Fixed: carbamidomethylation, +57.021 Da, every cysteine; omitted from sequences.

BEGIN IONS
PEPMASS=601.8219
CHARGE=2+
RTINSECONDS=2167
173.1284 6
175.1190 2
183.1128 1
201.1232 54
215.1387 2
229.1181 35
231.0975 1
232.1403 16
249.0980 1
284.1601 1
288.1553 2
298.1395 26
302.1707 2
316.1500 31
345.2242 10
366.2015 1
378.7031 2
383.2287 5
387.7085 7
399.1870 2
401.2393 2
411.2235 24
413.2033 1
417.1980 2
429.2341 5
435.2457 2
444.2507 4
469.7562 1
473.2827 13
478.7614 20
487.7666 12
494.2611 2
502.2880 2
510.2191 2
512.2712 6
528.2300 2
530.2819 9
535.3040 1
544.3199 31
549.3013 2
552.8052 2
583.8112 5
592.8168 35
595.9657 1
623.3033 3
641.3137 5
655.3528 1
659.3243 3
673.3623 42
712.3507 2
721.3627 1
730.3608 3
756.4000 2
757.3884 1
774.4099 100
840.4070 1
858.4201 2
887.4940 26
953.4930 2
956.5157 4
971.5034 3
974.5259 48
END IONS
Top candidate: DLSLTEAQIGR (very strong)
Modified residues: none | Chemical formula: C50H87N15O19 | Precursor mass error: -0.8 ppm | Bonds covered: 9 of 10 | Residues whose order the peaks leave open: D1-L2
Ions assigned:
175.1190	y(1)
201.1232	a(2)
215.1387	internal LT
229.1181	b(2)
231.0975	internal TE
232.1403	y(2)
284.1601	internal SLT-H2O
288.1553	a(3)
298.1395	b(3)-H2O
302.1707	internal SLT
316.1500	b(3)
345.2242	y(3)
378.7031	y(7)-H2O(2+)
387.7085	y(7)(2+)
401.2393	a(4)
411.2235	b(4)-H2O
429.2341	b(4)
435.2457	y(8)-H2O(2+)
444.2507	y(8)(2+)
473.2827	y(4)
478.7614	y(9)-H2O(2+)
487.7666	y(9)(2+)
502.2880	a(5)
512.2712	b(5)-H2O
530.2819	b(5)
535.3040	y(10)-H2O(2+)
544.3199	y(5)
592.8168	p-H2O(2+)
641.3137	b(6)-H2O
655.3528	y(6)-H2O
659.3243	b(6)
673.3623	y(6)
712.3507	b(7)-H2O
730.3608	b(7)
756.4000	y(7)-H2O
757.3884	y(7)-NH3
774.4099	y(7)
840.4070	b(8)-H2O
858.4201	b(8)
887.4940	y(8)
953.4930	b(9)-H2O
956.5157	y(9)-H2O
971.5034	b(9)
974.5259	y(9)

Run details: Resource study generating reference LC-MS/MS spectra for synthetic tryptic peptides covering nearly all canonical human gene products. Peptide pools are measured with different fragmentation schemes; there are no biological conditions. Fragmentation = HCD. These are synthetic peptides, not a digest.